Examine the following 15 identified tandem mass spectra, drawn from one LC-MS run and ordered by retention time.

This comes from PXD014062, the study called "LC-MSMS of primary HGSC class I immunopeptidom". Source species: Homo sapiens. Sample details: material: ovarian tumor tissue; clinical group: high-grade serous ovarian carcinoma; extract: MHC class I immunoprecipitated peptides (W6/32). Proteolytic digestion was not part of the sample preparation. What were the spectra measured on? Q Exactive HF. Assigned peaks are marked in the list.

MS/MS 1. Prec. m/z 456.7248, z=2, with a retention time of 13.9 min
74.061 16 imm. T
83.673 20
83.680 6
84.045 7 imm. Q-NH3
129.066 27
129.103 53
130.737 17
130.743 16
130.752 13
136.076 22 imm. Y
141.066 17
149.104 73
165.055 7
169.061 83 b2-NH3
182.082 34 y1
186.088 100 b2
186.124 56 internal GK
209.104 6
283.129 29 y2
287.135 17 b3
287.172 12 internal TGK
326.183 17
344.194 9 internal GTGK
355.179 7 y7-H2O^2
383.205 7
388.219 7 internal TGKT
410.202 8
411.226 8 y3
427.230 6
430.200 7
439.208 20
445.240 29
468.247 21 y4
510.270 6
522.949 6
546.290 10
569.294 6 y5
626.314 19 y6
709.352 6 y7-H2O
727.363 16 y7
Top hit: GQTGTGKTY
Estimated probability: 0.98
Modified residues: none
Chemical formula: C38H61N11O15
Share of listed intensity explained: 56%
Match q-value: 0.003
Measured neutral mass: 911.435 Da

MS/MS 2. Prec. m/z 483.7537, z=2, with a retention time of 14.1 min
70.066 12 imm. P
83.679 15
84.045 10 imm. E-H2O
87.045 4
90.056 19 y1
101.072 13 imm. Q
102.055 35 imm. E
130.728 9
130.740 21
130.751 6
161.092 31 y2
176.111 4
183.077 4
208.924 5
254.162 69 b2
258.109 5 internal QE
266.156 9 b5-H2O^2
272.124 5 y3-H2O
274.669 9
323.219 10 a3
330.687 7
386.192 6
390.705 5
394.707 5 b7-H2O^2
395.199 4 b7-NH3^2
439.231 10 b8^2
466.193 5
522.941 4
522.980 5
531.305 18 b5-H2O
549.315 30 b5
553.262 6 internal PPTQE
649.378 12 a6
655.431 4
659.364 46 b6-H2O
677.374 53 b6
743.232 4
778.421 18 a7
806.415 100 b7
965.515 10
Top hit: RPPPTQEAA
Estimated probability: 0.99
Modified residues: none
Chemical formula: C41H67N13O14
Share of listed intensity explained: 80%
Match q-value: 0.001
Taxon: Homo sapiens
Measured neutral mass: 965.493 Da

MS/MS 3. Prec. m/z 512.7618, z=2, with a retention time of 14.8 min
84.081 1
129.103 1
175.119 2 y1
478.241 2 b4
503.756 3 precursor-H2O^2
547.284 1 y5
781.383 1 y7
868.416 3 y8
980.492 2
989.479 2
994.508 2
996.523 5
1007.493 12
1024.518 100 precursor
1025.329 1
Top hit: RSAYPSTSR
Estimated probability: 0.90
Modified residues: none
Chemical formula: C42H69N15O15
Share of listed intensity explained: 80%
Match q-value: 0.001
Taxon: Homo sapiens
Measured neutral mass: 1023.509 Da

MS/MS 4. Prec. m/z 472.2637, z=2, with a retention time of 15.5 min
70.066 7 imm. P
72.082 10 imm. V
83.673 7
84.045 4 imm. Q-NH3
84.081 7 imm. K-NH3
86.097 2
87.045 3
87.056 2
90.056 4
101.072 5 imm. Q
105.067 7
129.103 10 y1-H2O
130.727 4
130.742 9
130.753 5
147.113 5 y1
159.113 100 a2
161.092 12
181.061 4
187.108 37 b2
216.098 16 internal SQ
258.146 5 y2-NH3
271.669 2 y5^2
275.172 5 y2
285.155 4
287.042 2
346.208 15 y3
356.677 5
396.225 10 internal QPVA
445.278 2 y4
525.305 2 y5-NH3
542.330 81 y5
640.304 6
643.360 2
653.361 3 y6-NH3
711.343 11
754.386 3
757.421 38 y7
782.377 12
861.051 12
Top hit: SVSQPVAQK
Estimated probability: 0.99
Modified residues: none
Chemical formula: C40H70N12O14
Share of listed intensity explained: 76%
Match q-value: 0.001
Taxon: Homo sapiens
Measured neutral mass: 942.513 Da

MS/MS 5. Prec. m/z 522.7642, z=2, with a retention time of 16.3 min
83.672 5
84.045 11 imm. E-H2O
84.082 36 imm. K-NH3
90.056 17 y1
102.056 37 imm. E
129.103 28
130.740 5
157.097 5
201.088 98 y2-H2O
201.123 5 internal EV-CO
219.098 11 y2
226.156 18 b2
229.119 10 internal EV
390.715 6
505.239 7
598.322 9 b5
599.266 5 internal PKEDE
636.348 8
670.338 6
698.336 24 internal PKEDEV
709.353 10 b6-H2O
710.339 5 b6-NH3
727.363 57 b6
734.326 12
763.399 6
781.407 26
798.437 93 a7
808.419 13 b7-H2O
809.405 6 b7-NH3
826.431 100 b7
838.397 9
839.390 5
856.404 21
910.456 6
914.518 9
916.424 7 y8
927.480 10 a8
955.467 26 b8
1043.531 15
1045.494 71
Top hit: KPKEDEVEA
Estimated probability: 0.99
Modified residues: none
Chemical formula: C44H73N11O18
Share of listed intensity explained: 71%
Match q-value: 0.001
Taxon: Homo sapiens
Measured neutral mass: 1043.514 Da

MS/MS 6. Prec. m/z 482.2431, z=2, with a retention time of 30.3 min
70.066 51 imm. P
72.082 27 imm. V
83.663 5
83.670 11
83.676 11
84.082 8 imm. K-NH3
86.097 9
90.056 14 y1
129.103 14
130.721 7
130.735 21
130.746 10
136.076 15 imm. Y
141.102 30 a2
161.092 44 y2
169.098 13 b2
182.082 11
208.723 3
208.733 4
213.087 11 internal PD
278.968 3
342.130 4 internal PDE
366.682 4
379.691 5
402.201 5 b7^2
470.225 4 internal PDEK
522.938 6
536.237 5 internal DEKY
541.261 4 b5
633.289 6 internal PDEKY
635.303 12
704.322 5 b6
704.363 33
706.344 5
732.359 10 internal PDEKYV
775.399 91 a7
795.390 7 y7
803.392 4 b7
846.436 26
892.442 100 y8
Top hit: APDEKYVAA
Estimated probability: 0.99
Modified residues: none
Chemical formula: C43H66N10O15
Share of listed intensity explained: 70%
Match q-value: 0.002
Taxon: Homo sapiens
Measured neutral mass: 962.472 Da

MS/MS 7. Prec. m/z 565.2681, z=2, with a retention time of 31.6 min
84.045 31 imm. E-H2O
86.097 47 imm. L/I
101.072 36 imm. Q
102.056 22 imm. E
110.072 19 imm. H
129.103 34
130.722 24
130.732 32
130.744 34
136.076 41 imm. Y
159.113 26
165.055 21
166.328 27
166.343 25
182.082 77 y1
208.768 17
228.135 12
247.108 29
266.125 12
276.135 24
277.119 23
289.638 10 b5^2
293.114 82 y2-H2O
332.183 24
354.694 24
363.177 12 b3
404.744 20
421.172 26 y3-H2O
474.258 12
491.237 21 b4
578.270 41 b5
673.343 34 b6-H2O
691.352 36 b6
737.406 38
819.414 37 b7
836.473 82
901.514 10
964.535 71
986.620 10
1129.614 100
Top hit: PQHQSIQEY
Estimated probability: 0.99
Modified residues: none
Chemical formula: C49H72N14O17
Share of listed intensity explained: 44%
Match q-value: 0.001
Taxon: Homo sapiens
Measured neutral mass: 1128.522 Da

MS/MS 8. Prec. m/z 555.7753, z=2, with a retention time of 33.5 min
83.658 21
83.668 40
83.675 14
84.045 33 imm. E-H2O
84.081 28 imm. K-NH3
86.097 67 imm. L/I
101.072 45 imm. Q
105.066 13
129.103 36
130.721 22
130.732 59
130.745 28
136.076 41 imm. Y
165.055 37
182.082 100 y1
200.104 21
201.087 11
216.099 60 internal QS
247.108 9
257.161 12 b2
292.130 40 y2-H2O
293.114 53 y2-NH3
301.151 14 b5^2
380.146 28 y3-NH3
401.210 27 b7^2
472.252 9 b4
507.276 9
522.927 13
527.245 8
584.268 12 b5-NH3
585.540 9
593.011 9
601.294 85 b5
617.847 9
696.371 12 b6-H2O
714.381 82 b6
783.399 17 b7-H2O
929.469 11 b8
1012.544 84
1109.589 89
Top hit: KQSQELSQY
Estimated probability: 0.99
Modified residues: none
Chemical formula: C47H75N13O18
Share of listed intensity explained: 59%
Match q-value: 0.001
Taxon: Homo sapiens
Measured neutral mass: 1109.536 Da

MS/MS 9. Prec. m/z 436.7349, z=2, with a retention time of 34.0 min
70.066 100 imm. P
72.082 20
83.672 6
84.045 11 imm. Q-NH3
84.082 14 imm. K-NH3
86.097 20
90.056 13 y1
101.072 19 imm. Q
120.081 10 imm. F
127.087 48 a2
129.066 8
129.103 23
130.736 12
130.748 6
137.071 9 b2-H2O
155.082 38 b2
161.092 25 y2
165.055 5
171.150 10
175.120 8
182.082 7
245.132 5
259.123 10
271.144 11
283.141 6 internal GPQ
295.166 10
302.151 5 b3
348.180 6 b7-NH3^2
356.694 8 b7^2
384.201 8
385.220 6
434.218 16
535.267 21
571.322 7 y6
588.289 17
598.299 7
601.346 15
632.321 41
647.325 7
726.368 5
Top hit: GPFKGPQAA
Estimated probability: 0.95
Modified residues: none
Chemical formula: C40H61N11O11
Share of listed intensity explained: 51%
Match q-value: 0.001
Taxon: Homo sapiens
Measured neutral mass: 871.455 Da

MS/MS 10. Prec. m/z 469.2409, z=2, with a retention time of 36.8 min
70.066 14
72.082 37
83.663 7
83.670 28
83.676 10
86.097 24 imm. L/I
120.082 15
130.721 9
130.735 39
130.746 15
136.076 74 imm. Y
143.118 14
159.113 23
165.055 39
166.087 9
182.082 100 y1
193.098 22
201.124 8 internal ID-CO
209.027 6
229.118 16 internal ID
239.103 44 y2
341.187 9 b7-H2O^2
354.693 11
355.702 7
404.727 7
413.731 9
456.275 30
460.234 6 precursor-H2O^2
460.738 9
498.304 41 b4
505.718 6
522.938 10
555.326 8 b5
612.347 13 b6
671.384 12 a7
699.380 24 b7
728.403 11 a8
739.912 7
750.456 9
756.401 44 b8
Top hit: RIIDGGSGY
Estimated probability: 0.99
Modified residues: none
Chemical formula: C40H64N12O14
Share of listed intensity explained: 52%
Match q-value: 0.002
Taxon: Homo sapiens
Measured neutral mass: 936.467 Da

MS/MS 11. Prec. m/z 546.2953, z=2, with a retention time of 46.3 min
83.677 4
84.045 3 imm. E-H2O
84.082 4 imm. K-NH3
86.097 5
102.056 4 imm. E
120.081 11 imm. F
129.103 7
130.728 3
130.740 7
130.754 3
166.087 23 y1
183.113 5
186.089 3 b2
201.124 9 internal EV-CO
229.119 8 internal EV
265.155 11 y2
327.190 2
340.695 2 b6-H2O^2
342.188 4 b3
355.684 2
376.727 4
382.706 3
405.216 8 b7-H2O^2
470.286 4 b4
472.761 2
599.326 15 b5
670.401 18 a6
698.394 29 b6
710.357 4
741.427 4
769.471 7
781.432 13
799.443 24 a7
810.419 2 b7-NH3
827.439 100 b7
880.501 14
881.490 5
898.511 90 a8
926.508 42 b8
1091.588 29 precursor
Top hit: GQRKEVEVF
Estimated probability: 0.99
Modified residues: none
Chemical formula: C48H78N14O15
Share of listed intensity explained: 82%
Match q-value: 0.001
Taxon: Homo sapiens
Measured neutral mass: 1090.576 Da

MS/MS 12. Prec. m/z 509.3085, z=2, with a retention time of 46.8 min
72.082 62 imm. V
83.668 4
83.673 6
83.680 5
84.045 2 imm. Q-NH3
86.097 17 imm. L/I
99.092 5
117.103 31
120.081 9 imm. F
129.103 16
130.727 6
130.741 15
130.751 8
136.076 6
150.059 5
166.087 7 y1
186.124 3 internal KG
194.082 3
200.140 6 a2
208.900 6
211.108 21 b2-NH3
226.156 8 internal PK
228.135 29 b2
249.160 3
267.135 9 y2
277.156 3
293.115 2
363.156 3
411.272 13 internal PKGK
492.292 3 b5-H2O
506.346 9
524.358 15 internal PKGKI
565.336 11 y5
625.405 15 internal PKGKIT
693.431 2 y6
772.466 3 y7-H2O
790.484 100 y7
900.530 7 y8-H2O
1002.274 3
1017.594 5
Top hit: VQPKGKITF
Estimated probability: 0.99
Modified residues: none
Chemical formula: C48H80N12O12
Share of listed intensity explained: 70%
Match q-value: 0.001
Measured neutral mass: 1016.602 Da

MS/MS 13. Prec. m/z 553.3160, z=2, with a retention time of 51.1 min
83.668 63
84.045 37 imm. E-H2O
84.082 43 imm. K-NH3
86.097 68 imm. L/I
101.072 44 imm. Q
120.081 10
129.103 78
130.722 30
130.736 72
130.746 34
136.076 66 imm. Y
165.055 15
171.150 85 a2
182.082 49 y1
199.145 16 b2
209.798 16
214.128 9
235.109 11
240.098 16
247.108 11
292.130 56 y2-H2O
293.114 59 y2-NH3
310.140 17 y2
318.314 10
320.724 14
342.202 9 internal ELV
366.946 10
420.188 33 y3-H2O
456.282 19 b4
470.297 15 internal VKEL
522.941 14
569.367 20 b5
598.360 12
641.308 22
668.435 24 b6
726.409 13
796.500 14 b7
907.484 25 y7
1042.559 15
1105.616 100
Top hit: VVKELVQQY
Estimated probability: 0.99
Modified residues: none
Chemical formula: C51H84N12O15
Share of listed intensity explained: 55%
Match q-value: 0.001
Taxon: Homo sapiens
Measured neutral mass: 1104.617 Da

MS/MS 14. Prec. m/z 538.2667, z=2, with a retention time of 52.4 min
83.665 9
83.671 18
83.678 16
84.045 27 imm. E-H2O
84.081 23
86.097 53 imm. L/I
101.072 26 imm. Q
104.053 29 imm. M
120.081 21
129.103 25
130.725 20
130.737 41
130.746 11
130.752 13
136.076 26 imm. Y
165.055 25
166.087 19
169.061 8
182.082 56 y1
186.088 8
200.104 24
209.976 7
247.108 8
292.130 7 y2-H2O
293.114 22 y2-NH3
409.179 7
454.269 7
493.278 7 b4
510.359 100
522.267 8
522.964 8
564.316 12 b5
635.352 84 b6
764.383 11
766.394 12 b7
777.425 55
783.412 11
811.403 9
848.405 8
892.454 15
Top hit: ILHEAAMQY
Estimated probability: 0.99
Modified residues: none
Chemical formula: C48H74N12O14S
Share of listed intensity explained: 40%
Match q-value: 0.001
Taxon: Homo sapiens
Measured neutral mass: 1074.519 Da

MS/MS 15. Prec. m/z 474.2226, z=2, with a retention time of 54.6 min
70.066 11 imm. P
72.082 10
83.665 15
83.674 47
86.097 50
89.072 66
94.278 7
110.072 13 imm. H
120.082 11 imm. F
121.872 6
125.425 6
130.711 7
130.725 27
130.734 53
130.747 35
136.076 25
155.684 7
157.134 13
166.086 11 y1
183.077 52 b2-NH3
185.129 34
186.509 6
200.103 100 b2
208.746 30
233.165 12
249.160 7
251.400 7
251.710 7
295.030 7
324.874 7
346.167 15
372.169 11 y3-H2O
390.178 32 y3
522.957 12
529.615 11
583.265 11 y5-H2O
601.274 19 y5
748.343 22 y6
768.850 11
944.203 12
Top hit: AQFPNHSF
Estimated probability: 0.98
Modified residues: none
Chemical formula: C44H58N12O12
Share of listed intensity explained: 35%
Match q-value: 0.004
Taxon: Homo sapiens
Measured neutral mass: 946.431 Da